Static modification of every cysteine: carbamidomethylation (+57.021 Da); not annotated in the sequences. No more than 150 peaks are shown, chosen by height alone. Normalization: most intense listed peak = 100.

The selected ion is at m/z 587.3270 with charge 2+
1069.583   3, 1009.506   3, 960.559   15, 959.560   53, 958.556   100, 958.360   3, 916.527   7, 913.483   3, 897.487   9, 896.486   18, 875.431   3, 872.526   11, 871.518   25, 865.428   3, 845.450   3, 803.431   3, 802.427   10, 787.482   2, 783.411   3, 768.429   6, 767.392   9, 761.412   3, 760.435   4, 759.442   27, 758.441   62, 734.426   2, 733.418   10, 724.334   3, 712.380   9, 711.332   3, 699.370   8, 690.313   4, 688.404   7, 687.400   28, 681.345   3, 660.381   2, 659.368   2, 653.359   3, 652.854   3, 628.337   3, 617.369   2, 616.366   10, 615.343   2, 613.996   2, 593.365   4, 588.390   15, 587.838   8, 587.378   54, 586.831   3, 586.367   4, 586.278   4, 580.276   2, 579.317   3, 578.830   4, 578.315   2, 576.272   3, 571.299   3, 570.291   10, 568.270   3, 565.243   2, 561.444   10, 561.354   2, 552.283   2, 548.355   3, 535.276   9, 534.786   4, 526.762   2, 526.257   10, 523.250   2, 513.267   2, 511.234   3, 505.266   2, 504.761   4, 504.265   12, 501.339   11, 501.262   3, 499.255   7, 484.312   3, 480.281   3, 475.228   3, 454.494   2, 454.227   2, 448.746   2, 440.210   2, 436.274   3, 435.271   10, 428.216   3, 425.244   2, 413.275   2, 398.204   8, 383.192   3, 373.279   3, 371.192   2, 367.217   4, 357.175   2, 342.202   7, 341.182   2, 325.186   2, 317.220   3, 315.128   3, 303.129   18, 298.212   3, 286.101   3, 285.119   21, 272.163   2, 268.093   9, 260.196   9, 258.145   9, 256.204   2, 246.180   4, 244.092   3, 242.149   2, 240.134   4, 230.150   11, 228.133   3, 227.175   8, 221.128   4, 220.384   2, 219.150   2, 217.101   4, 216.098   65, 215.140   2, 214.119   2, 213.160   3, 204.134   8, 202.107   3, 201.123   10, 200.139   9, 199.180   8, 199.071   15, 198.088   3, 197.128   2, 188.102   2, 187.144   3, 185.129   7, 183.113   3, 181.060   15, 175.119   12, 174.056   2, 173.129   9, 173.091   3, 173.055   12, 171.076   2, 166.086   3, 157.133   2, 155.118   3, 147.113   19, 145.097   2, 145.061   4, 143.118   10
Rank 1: SQSLAADQLLK [0.99]
Molecular formula: C50H88N14O18
Calculated mass: 1172.6401 Da
Precursor mass error: -0.6 ppm
Source protein: Serine/arginine-rich splicing factor 11 (SRSF11, Q05519)
Organism: Homo sapiens
Measured neutral mass: 1172.639 Da
Order taken from the database: S1-Q2
Marked peaks: y9 = 958.556 | b2 = 216.098 | y7 = 758.441 | y9+i = 959.560 | y6 = 687.400 | y7+i = 759.442 | y8 = 871.518 | b3-H2O = 285.119 | y1 = 147.113 | b3 = 303.129 | y9+2i = 960.559 | b2-NH3 = 199.071 | y8+i = 872.526 | y4 = 501.339 | internal SL = 201.123 | y5 = 616.366 | internal SL-CO = 173.129 | y2 = 260.196 | internal LL-CO = 199.180 | b4-H2O = 398.204 | internal LL = 227.175 | internal LA = 185.129 | y6+i = 688.404 | b2+i = 217.101 | b2-H2O = 198.088 | y3 = 373.279 | internal ADQL = 428.216 | internal ADQ = 315.128 | internal SL-H2O = 183.113 | b3-NH3 = 286.101 | internal DQ = 244.092 | y4-NH3 = 484.312 | y10-NH3 = 1069.583 | internal LAAD = 371.192 | a2 = 188.102 | y5+i = 617.369 | internal DQL = 357.175 | internal QL = 242.149 | internal LA-CO = 157.133 | precursor-H2O(2+) = 578.315

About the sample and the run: This sample is of Homo sapiens origin. The sample: strain: NB4; material: cells; medium: RPMI-1640; method: label-free nanoLC-MS/MS, Q Exactive, Top10 HCD. MS2 fragmentation method: HCD.